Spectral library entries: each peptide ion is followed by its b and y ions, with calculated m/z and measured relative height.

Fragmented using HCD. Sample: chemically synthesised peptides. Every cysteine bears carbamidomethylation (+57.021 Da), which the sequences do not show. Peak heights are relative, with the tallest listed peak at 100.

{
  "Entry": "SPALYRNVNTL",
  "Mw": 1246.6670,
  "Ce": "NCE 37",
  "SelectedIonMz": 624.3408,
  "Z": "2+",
  "mz": [132.102,185.092,233.150,256.129,369.213,451.248,688.378,716.405,802.421,879.468,901.489,992.552,1015.532,1063.589],
  "rel_int": [35.0,94.0,30.0,100.0,16.0,11.0,13.0,25.0,35.0,98.0,22.0,67.0,58.0,82.0],
  "annotation": ["y1","b2","y2","b3","b4","b8^2","b6","y6","b7","y7","b8","y8","b9","y9"]
}

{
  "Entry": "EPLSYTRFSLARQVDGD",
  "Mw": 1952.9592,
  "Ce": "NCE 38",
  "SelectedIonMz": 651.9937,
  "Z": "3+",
  "mz": [134.045,191.066,227.103,306.093,533.220,554.275,632.326,682.849,689.321,760.358,764.381,807.897,824.944,864.439,873.442,912.966,960.474,1107.543],
  "rel_int": [23.0,17.0,3.0,3.0,1.0,2.0,9.0,38.0,6.0,18.0,49.0,100.0,2.0,46.0,31.0,2.0,11.0,11.0],
  "annotation": ["y1","y2","b2","y3","y5","y10^2","y11^2","y12^2","y6","y7","y13^2","y14^2","b14^2","y15^2","y8","y16^2","y9","y10"]
}

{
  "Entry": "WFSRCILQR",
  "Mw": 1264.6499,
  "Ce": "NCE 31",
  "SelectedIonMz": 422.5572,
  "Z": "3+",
  "mz": [175.119,303.178,416.262,423.242,466.758,529.346,540.293,689.376],
  "rel_int": [11.0,5.0,9.0,3.0,32.0,4.0,100.0,7.0],
  "annotation": ["y1","y2","y3","y6^2","y7^2","y4","y8^2","y5"]
}

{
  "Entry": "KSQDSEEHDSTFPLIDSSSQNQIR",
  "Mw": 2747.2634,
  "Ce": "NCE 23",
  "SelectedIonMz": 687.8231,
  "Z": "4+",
  "mz": [175.119,288.203,496.879,530.305,572.269,658.363,696.289,744.815,745.395,801.358,802.367,832.427,857.900,915.413,919.459,1034.486],
  "rel_int": [15.4,7.7,15.4,15.4,15.4,23.1,76.9,7.7,23.1,100.0,30.8,15.4,23.1,15.4,15.4,23.1],
  "annotation": ["y1","y2","b13^3","y4","b15^3","y5","b12^2","b13^2","y6","b14^2","y21^3","y7","b15^2","b16^2","y8","y9"]
}

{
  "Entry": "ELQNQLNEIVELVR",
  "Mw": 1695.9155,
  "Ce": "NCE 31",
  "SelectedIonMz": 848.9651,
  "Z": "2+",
  "mz": [175.119,274.187,371.193,387.271,485.235,516.314,615.382,728.466,840.421,857.509,971.552,1084.636,1212.695,1326.738],
  "rel_int": [33.0,8.0,7.0,22.0,5.0,40.0,38.0,31.0,6.0,35.0,100.0,80.0,35.0,49.0],
  "annotation": ["y1","y2","b3","y3","b4","y4","y5","y6","b7","y7","y8","y9","y10","y11"]
}

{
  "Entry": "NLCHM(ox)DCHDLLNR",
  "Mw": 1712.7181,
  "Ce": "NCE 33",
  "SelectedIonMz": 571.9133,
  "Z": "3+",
  "mz": [175.119,228.134,289.162,384.212,388.165,402.246,464.227,515.330,521.740,525.224,542.692,595.258,600.205,630.357,656.747,663.788,672.259,713.289,743.803,767.416,787.286,800.345,927.447,947.317,1042.474,1189.509],
  "rel_int": [32.0,32.0,18.0,32.0,18.0,35.0,87.0,78.0,13.0,8.0,4.0,35.0,17.0,100.0,5.0,66.0,3.0,2.0,61.0,22.0,14.0,5.0,17.0,5.0,19.0,7.0],
  "annotation": ["y1","b2","y2","y6^2","b3","y3","y7^2","y4","y8^2","b4","b8^2","y9^2","b9^2","y5","b10^2","y10^2","b5","b11^2","y11^2","y6","b6","y12^2","y7","b7","y8","y9"]
}

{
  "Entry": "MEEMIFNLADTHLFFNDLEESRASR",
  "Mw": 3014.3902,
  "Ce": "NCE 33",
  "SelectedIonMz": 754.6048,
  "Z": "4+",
  "mz": [175.119,261.090,262.151,288.664,333.188,353.186,390.133,474.249,521.173,531.762,574.285,576.321,588.784,607.967,634.258,646.310,662.318,669.989,705.364,707.684,735.852,745.698,792.394,794.721,832.415,834.406,860.924,911.448,947.490,968.961,1004.480,1061.022,1062.517,1118.043,1176.560,1191.577,1248.119,1323.629],
  "rel_int": [11.0,100.0,2.0,7.0,5.0,5.0,90.0,32.0,15.0,2.0,8.0,9.0,5.0,8.0,2.0,3.0,20.0,12.0,6.0,16.0,55.0,18.0,56.0,27.0,8.0,2.0,31.0,58.0,17.0,45.0,77.0,30.0,11.0,36.0,2.0,28.0,4.0,2.0],
  "annotation": ["y1","b2","y2","y5^2","y3","y6^2","b3","y8^2","b4","y9^2","y14^3","y5","y10^2","y15^3","b5","y16^3","y11^2","y17^3","y6","y18^3","y12^2","y19^3","y13^2","y20^3","y21^3","y7","y14^2","y15^2","y8","y16^2","y17^2","y18^2","y9","y19^2","y10","y20^2","y21^2","y11"]
}

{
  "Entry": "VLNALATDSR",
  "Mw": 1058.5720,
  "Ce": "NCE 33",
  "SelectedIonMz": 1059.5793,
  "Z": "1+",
  "mz": [175.119,213.160,262.151,327.203,377.178,398.240,478.226,511.324,549.263,582.361,662.347,733.384,798.436,847.427],
  "rel_int": [14.0,3.0,100.0,13.0,4.0,23.0,3.0,5.0,4.0,3.0,2.0,4.0,1.0,1.0],
  "annotation": ["y1","b2","y2","b3","y3","b4","y4","b5","y5","b6","y6","y7","b8","y8"]
}

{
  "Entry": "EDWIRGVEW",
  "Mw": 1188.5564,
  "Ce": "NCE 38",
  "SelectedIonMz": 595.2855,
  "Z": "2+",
  "mz": [205.097,245.077,334.140,431.156,544.240,646.331,700.341,757.363,759.415,856.431,945.494,985.474,1060.521],
  "rel_int": [100.0,16.0,3.0,18.0,2.0,69.0,20.0,31.0,83.0,37.0,64.0,60.0,20.0],
  "annotation": ["y1","b2","y2","b3","b4","y5","b5","b6","y6","b7","y7","b8","y8"]
}

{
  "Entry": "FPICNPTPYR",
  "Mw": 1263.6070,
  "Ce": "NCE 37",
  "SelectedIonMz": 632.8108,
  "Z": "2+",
  "mz": [175.119,245.128,317.171,338.182,358.213,435.235,454.208,518.243,536.283,559.277,633.336,747.378,907.409,1020.493,1117.546],
  "rel_int": [95.0,28.0,2.0,2.0,3.0,22.0,2.0,4.0,7.0,7.0,100.0,36.0,89.0,40.0,12.0],
  "annotation": ["y1","b2","y5^2","y2","b3","y3","y7^2","b4","y4","y9^2","y5","y6","y7","y8","y9"]
}